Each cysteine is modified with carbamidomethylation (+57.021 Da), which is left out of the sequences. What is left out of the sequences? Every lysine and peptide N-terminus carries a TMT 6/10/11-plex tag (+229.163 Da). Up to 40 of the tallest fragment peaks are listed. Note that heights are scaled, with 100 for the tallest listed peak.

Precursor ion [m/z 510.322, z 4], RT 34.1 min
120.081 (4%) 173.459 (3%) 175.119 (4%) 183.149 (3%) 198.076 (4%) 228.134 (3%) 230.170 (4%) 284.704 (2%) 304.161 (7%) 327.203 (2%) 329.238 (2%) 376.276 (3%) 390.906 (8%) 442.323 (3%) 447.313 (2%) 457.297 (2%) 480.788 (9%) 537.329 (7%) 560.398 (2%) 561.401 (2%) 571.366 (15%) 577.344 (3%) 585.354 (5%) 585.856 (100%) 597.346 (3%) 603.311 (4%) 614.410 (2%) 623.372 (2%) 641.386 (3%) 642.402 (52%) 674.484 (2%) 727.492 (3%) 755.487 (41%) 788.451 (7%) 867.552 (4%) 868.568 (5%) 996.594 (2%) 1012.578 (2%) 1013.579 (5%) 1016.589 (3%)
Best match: VLEALLPLKGLEER
Probability correct: 99%
Modifications: only the fixed ones
Molecular formula: C88[13C]8H166N20[15N]2O25
Cleavages seen: 11 of 13
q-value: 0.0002
From protein: Fatty acid synthase (FASN, P49327)
Protein positions: 2383-2396
Species: Homo sapiens
Stretches of unproven order: G10-E12
Fragment matches: 585.856 is y_8^2+; 642.402 is b_4; 755.487 is b_5; 571.366 is b_3; 480.788 is y_6^2+; 390.906 is y_8^3+; 537.329 is y_7^2+; 304.161 is y_2; 868.568 is b_6; 175.119 is y_1; 230.170 is intact tag; 867.552 is internal PLKGLE; 603.311 is y_5; 727.492 is a_5; 577.344 is y_8-17^2+; 442.323 is b_2; 329.238 is b_1; 614.410 is a_4

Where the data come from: Organism of origin: Homo sapiens. Recorded for this sample: material: sperm from semen; clinical group: normal. Proteolysis: trypsin. The spectra come from Orbitrap Fusion, and fragmentation was by HCD.